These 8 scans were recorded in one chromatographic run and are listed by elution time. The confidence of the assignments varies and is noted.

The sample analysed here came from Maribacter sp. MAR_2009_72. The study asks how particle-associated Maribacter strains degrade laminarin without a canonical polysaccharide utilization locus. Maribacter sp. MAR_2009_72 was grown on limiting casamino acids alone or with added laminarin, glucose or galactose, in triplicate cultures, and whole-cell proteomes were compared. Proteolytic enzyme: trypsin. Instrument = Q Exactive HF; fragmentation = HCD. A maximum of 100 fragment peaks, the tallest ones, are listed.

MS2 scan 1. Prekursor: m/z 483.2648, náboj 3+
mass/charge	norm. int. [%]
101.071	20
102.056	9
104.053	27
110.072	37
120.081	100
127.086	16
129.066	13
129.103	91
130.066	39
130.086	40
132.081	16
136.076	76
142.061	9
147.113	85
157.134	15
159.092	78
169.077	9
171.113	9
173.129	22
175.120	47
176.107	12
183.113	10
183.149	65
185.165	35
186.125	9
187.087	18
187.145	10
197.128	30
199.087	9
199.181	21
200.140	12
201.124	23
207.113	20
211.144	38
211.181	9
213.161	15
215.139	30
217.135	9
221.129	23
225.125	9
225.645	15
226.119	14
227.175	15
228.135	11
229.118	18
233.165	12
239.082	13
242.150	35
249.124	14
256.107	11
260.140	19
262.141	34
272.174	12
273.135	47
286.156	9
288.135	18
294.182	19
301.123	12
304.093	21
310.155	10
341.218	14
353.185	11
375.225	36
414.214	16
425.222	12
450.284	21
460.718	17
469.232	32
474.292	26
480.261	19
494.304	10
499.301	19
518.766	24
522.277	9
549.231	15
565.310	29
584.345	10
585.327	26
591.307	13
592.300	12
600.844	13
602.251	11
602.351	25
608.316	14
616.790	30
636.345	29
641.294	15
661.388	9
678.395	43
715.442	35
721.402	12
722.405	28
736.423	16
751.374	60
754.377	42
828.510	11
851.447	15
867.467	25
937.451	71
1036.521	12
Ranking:
1. FTANN(+0.98)ALIQVIDK - 65%
2. FTAN(+0.98)NALIQVIDK - 30%
Localization is not certain.
Interpreted peaks, assuming the first:
| m/z | ion |
|---|---|
| 120.081 | imm F |
| 129.103 | y1-H2O |
| 147.113 | y1 |
| 130.086 | y1-NH3 |
| 375.225 | y3 |
| 715.442 | y6 |
| 262.141 | y2 |
| 474.292 | y4 |
| 585.327 | y5-NH3 |
| 602.351 | y5 |
| 221.129 | a2 |
| 450.284 | y8++ |
| 101.071 | imm Q |
| 549.231 | b5 |
| 249.124 | b2 |
| 341.218 | internal IQV |
| 828.510 | y7 |
| 602.251 | b6-H2O |
| 584.345 | y5-H2O |

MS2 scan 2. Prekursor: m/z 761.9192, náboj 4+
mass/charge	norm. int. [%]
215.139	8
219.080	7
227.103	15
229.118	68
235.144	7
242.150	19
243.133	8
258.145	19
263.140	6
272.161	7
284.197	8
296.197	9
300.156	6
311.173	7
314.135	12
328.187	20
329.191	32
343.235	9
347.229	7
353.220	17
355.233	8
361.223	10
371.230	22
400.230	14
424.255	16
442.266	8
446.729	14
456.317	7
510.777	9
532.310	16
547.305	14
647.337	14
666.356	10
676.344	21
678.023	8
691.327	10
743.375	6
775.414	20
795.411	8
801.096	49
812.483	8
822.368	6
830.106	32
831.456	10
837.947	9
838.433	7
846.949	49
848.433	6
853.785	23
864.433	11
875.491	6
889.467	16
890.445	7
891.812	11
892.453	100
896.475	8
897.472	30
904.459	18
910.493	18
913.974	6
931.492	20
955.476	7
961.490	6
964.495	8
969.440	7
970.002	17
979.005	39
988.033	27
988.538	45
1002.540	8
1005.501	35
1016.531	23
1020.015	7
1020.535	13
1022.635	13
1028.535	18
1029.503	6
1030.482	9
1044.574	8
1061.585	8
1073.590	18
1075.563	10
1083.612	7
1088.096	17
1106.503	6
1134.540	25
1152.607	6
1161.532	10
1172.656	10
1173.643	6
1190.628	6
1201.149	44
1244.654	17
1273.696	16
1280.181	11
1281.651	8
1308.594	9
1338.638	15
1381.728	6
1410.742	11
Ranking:
1. ISIGLASPESILAESRGEVLKPETINYR at M+2 - 99%
Order taken from the database: I1-I3, A13-E14, S15-L20, P22-E23, T24-R28
Interpreted peaks:
| m/z | ion |
|---|---|
| 892.453 | y7 |
| 801.096 | y21+++ |
| 988.538 | y17++ 13C |
| 1201.149 | y21++ |
| 830.106 | y22+++ |
| 897.472 | b18-NH3++ |
| 988.033 | y17++ |
| 853.785 | y23+++ |
| 371.230 | b4 |
| 931.492 | y16++ |
| 242.150 | internal GLA |
| 258.145 | internal SIG |
| 910.493 | y25+++ |
| 1088.096 | y19++ |
| 1244.654 | y22++ |
| 353.220 | b4-H2O |
| 446.729 | y7++ |
| 1020.535 | y8 |
| 314.135 | internal SPE |
| 1280.181 | y23++ |
| 666.356 | y5 |
| 831.456 | y14++ |
| 343.235 | a4 |
| 296.197 | b3-H2O |
| 510.777 | y8++ |
| 1044.574 | y18++ |
| 1002.540 | y8-H2O |
| 284.197 | internal IGL |
| 355.233 | internal IGLA |
| 272.161 | internal LAS |
| 1152.607 | y20++ |

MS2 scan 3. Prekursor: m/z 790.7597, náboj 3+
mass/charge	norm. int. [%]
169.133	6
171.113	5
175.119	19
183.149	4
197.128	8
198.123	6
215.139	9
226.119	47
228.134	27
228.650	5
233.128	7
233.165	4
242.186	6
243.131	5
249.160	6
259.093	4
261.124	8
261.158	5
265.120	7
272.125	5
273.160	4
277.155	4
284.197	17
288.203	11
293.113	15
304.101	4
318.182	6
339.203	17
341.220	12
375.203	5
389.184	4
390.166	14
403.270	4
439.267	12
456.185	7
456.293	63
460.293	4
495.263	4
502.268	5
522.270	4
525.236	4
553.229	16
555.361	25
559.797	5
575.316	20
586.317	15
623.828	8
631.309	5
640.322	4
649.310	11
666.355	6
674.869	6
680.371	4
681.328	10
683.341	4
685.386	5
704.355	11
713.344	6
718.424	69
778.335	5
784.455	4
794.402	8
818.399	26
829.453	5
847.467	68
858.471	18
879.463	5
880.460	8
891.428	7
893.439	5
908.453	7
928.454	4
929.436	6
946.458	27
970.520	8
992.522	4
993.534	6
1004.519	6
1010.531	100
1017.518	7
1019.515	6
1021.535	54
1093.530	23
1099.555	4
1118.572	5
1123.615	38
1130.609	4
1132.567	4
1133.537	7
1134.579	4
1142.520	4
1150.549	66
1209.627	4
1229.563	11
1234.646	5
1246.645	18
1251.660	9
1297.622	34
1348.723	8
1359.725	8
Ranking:
1. INLKPYEYPQLYEYVPAIR at M+1 - 99%
Order taken from the database: I1-N2, K4-E7, P16-A17
Interpreted peaks:
| m/z | ion |
|---|---|
| 1010.531 | y8 |
| 718.424 | y6 |
| 847.467 | y7 |
| 456.293 | y4 |
| 1021.535 | b8 |
| 226.119 | internal PQ |
| 1123.615 | y9 |
| 228.134 | b2 |
| 555.361 | y5 |
| 175.119 | y1 |
| 1246.645 | b10 |
| 858.471 | b7 |
| 339.203 | internal PQL |
| 553.229 | internal PYEY |
| 293.113 | internal YE |
| 390.166 | internal PYE |
| 341.220 | b3 |
| 439.267 | y4-NH3 |
| 288.203 | y2 |
| 623.828 | b10++ |
| 261.124 | internal PY |
| 1348.723 | y11 |
| 197.128 | internal VP |
| 1359.725 | b11 |
| 265.120 | internal YE-CO |
| 233.128 | internal PY-CO |
| 249.160 | internal LY-CO |
| 242.186 | internal LK |
| 993.534 | a8 |
| 169.133 | internal VP-CO |
| 674.869 | y11++ |
| 666.355 | y11-NH3++ |
| 198.123 | internal PQ-CO |
| 502.268 | b8-H2O++ |
| 893.439 | y14-H2O++ |
| 228.650 | y4++ |
| 778.335 | internal PYEYPQ |
| 631.309 | internal PQLYE |
| 1234.646 | y10-NH3 |
| 559.797 | b9++ |
| 829.453 | y7-H2O |
| 389.184 | internal YPQ |
| 680.371 | b11++ |
| 277.155 | internal LY |
| 992.522 | y8-H2O |

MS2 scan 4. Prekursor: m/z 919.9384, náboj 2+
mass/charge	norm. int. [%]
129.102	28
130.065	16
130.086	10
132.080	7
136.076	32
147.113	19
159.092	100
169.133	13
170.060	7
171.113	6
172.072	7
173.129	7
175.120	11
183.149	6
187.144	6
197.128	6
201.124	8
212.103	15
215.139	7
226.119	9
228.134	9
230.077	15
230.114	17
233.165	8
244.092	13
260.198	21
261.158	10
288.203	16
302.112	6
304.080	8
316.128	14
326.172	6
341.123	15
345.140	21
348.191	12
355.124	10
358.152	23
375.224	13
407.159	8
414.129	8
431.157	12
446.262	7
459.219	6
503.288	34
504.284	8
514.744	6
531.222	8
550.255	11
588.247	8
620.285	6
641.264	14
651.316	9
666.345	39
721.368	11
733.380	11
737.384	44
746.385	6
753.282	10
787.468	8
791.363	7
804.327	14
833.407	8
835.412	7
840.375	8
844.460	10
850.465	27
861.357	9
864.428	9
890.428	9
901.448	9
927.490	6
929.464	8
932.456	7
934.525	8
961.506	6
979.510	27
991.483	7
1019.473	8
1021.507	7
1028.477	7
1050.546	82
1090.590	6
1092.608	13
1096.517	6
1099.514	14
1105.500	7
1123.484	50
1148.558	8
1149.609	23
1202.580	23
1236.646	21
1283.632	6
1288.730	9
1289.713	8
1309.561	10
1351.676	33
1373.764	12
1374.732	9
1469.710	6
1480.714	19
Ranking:
1. GNWEDSVAELAYGADLK at M+1 - 99%
Order taken from the database: G1-N2
Interpreted peaks:
| m/z | ion |
|---|---|
| 159.092 | imm W |
| 1050.546 | y10 |
| 737.384 | y7 |
| 666.345 | y6 |
| 503.288 | y5 |
| 1351.676 | y13 |
| 136.076 | imm Y |
| 129.102 | y1-H2O |
| 850.465 | y8 |
| 979.510 | y9 |
| 358.152 | b3 |
| 1149.609 | y11 |
| 260.198 | y2 |
| 1236.646 | y12 |
| 147.113 | y1 |
| 1480.714 | y14 |
| 341.123 | b3-NH3 |
| 316.128 | internal WE |
| 375.224 | y3 |
| 244.092 | internal GAD |
| 348.191 | internal LAY |
| 431.157 | internal WED |
| 130.086 | y1-NH3 |
| 407.159 | internal YGAD |
| 172.072 | b2 |
| 446.262 | y4 |
| 171.113 | internal VA |
| 961.506 | y9-H2O |

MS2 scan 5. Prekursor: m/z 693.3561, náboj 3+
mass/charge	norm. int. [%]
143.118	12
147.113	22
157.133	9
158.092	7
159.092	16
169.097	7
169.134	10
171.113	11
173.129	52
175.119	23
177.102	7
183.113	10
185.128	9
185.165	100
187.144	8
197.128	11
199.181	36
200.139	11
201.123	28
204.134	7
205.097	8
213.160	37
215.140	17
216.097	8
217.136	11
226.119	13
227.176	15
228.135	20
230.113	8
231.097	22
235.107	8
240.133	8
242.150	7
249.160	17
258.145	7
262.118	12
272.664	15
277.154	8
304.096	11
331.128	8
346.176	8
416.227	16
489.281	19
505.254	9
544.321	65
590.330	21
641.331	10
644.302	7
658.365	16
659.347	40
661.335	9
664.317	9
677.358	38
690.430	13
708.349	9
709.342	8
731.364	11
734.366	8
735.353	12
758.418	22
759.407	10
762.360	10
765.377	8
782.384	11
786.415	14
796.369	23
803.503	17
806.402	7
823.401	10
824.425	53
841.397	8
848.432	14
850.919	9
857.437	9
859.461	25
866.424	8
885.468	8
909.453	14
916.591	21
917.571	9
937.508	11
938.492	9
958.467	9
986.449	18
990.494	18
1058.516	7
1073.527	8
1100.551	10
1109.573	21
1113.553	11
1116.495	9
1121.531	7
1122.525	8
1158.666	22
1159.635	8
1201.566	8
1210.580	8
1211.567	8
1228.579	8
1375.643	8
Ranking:
1. FNSAQIDLSYLFSTSQVR at M+2 - 90%
Order taken from the database: F1-N2, S3-I6, D7-Y10, S15-V17
Interpreted peaks:
| m/z | ion |
|---|---|
| 824.425 | y7 |
| 659.347 | y6-H2O |
| 677.358 | y6 |
| 175.119 | y1 |
| 590.330 | y5 |
| 489.281 | y4 |
| 262.118 | b2 |
| 937.508 | y8 |
| 708.349 | y12++ |
| 958.467 | b9-H2O |
| 661.335 | b6 |
| 1122.525 | b10-NH3 |
| 644.302 | b6-NH3 |
| 158.092 | y1-NH3 |
| 806.402 | y7-H2O |
| 1121.531 | b10-H2O |

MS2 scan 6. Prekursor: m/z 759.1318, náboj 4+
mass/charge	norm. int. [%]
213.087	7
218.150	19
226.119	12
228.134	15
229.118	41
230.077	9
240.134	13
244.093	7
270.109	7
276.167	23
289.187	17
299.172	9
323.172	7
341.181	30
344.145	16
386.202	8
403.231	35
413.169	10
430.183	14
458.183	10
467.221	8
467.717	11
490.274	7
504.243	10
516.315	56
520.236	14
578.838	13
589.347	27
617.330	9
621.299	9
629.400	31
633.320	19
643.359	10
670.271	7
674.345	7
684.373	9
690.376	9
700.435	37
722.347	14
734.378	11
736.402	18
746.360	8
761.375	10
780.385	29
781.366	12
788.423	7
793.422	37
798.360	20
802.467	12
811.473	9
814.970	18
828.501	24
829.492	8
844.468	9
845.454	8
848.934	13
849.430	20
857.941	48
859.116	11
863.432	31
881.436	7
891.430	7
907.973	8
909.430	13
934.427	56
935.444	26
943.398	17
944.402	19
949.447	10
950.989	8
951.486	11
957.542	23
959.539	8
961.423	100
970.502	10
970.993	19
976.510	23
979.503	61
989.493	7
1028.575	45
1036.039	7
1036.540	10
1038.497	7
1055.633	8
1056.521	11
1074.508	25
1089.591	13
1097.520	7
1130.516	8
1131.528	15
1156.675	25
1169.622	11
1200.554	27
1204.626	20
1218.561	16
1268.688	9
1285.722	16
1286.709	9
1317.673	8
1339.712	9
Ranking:
1. DLDNPDKYIGSVENWEKAEQAIINAAK at M+2 - 99%
Order taken from the database: D1-L2, P5-D6, A26-K27
Interpreted peaks:
| m/z | ion |
|---|---|
| 961.423 | b8 |
| 979.503 | y18++ |
| 516.315 | y5 |
| 857.941 | y15++ |
| 1028.575 | y10 |
| 229.118 | b2 |
| 793.422 | y14++ |
| 700.435 | y7 |
| 403.231 | y4 |
| 629.400 | y6 |
| 341.181 | internal PDK |
| 1200.554 | b11-H2O |
| 1074.508 | b9 |
| 1156.675 | y11 |
| 828.501 | y8 |
| 957.542 | y9 |
| 798.360 | b7 |
| 849.430 | y15-NH3++ |
| 218.150 | y2 |
| 970.993 | y18-NH3++ |
| 944.402 | b8-NH3 |
| 736.402 | y13++ |
| 289.187 | y3 |
| 1218.561 | b11 |
| 344.145 | b3 |
| 1285.722 | y12 |
| 228.134 | internal IN |
| 1131.528 | b10 |
| 578.838 | y11++ |
| 848.934 | y15-H2O++ |
| 951.486 | y17++ 13C |
| 504.243 | internal PDKY |
| 1036.540 | y19++ 13C |
| 643.359 | y12++ |
| 458.183 | b4 |
| 970.502 | y18-H2O++ |
| 1268.688 | y12-NH3 |
| 617.330 | internal PDKYI |
| 299.172 | internal INA |
| 811.473 | y8-NH3 |
| 230.077 | internal DN |
| 386.202 | y4-NH3 |
| 950.989 | y17++ |
| 1036.039 | y19++ |
| 244.093 | internal EN |
| 213.087 | internal PD |
| 670.271 | b6 |

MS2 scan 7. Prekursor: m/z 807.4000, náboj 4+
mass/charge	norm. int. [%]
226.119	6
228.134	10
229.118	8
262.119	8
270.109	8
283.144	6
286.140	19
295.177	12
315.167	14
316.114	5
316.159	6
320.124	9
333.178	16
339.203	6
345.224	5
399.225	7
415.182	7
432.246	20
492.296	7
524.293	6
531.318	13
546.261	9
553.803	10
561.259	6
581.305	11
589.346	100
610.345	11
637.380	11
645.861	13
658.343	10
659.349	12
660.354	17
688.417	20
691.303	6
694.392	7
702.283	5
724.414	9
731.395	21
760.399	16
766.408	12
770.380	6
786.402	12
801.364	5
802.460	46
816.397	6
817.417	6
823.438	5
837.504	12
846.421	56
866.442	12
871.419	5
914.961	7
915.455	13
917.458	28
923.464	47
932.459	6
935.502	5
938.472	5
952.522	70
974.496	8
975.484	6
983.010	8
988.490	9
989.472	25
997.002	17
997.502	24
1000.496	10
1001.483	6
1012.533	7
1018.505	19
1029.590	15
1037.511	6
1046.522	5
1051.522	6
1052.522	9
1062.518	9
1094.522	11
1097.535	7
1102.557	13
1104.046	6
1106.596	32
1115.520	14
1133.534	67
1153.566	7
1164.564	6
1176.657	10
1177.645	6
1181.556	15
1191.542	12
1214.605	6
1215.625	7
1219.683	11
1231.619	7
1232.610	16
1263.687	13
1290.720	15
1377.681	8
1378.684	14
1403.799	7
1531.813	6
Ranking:
1. VDDSKLQEFEKLVAENFVDTADAEVVEGK at M+2 - 99%
Order taken from the database: V1-L6, K11-V13, A14-E15, E27-K29
Interpreted peaks:
| m/z | ion |
|---|---|
| 1133.534 | y11 |
| 846.421 | y8 |
| 923.464 | b16++ |
| 917.458 | y9 |
| 997.502 | b17++ 13C |
| 731.395 | y7 |
| 432.246 | y4 |
| 1018.505 | y10 |
| 286.140 | internal VEG |
| 660.354 | y6 |
| 997.002 | b17++ |
| 333.178 | y3 |
| 1232.610 | y12 |
| 1115.520 | y11-H2O |
| 315.167 | y3-H2O |
| 531.318 | y5 |
| 915.455 | b8 |
| 1191.542 | b10 |
| 659.349 | b6 13C |
| 766.408 | b13++ |
| 786.402 | b7 |
| 866.442 | b15++ |
| 1000.496 | y10-H2O |
| 658.343 | b6 |
| 988.490 | b17-NH3++ |
| 1062.518 | b9 |
| 914.961 | b16-NH3++ |
| 399.225 | internal AEVV |
| 415.182 | internal DAEV |
| 1531.813 | b13 |
| 1001.483 | y10-NH3 |
| 1104.046 | b19++ |
| 1214.605 | y12-H2O |
| 316.114 | internal DAE |
| 1046.522 | b18++ |

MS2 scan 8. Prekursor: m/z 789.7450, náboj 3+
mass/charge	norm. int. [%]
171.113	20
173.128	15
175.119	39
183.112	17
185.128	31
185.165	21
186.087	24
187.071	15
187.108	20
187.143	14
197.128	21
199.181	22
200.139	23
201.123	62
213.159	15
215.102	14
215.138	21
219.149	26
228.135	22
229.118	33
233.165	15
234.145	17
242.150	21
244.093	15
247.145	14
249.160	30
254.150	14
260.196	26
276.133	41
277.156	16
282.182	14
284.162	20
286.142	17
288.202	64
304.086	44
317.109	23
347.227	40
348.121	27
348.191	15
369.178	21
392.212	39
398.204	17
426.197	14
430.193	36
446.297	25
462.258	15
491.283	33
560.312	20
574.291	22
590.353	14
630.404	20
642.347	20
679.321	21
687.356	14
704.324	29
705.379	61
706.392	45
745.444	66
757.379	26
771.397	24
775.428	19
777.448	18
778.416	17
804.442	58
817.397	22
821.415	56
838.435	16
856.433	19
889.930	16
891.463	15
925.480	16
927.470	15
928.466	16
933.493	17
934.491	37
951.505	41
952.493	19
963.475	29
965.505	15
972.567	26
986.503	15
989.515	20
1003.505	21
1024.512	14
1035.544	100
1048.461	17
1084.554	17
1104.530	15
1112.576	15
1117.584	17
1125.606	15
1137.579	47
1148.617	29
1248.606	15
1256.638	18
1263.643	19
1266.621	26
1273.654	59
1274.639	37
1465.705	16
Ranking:
1. GAFVEEAIYIGDENLDALVSIK at M+1 - 90%
Order taken from the database: G1-F3, V4-A7, Y9-I10, G11-E13, N14-L15, D16-L18, I21-K22
Interpreted peaks:
| m/z | ion |
|---|---|
| 745.444 | y7 |
| 1273.654 | y12 |
| 276.133 | b3 |
| 347.227 | y3 |
| 704.324 | b7 |
| 972.567 | y9 |
| 260.196 | y2 |
| 446.297 | y4 |
| 817.397 | b8 |
| 215.138 | y4-NH3++ |
| 1256.638 | y12-NH3 |